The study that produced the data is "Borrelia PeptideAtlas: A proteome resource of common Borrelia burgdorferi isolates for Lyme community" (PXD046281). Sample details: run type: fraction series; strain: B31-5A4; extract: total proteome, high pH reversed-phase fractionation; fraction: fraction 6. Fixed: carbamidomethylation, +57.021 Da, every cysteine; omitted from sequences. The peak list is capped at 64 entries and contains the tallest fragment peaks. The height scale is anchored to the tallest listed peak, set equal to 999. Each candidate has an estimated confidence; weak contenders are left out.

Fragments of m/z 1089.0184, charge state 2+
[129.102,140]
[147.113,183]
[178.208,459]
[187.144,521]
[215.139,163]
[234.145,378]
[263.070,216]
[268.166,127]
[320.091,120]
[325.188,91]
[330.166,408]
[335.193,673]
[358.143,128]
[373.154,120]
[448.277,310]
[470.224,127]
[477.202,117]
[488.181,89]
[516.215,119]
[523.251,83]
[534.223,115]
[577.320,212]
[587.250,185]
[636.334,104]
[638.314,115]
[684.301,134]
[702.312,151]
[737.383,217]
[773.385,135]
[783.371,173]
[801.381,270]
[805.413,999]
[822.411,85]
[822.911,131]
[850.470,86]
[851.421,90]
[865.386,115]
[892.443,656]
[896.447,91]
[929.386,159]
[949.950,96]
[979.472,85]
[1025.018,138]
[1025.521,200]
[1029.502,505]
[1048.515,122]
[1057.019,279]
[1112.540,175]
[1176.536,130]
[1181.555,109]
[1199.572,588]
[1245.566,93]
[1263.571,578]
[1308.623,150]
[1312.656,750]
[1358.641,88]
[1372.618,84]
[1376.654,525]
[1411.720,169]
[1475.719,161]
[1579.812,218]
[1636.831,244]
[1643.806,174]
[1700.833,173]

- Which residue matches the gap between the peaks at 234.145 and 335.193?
  The gap amounts to 101.048; the matching residue is threonine (T) at residue mass 101.048.

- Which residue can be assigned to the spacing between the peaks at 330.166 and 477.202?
  A gap of 147.036 fits methionine (M) with oxidation, residue mass 147.035.

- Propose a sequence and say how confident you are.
  1. TIDM[+15.9949]GPAVISM[+15.9949]HSPMEITSK [99%]

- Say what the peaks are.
  - 805.413: y7
- 1312.656: y12-CH4SO
- 335.193: y3
- 892.443: y8
- 1199.572: y11-CH4SO
- 1263.571: y11
- 1376.654: y12
- 187.144: a2
- 1029.502: y9
- 330.166: b3
- 234.145: y2
- 448.277: y4
- 1057.019: p-CH4SO^2+
- 801.381: b8
- 1636.831: y16-CH4SO
- 1579.812: y15-CH4SO
- 737.383: b8-CH4SO
- 263.070: int(DM[+15.9949])
- 577.320: y5
- 147.113: y1
- 1112.540: y10-CH4SO
- 1643.806: y15
- 783.371: b8-H2O
- 1700.833: y16
- 1411.720: y13-CH4SO
- 215.139: b2
- 1475.719: y13
- 702.312: b7
- 1308.623: b13-CH4SO
- 129.102: y1-H2O
- 773.385: a8
- 684.301: b7-H2O
- 822.911: y15^2+ isotope
- 1176.536: y10
- 358.143: int(PME)
- 268.166: int(PAV)
- 470.224: b5-CH4SO
- 373.154: int(M[+15.9949]GPA)
- 320.091: int(DM[+15.9949]G)
- 516.215: b5-H2O
- 477.202: b4
- 865.386: b16^2+
- 534.223: b5
- 638.314: b7-CH4SO
- 1245.566: y11-H2O
- 325.188: int(GPAV)
- 896.447: b9-H2O
- 1358.641: y12-H2O
- 850.470: b9-CH4SO
- 822.411: y15^2+
- 1372.618: b13

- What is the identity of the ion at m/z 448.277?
  At m/z 448.277: y4, corresponding to the last 4 residues (ITSK), charge 1+.

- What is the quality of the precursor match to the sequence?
  The error is +0.4 ppm, given a calculated m/z of 1089.0180.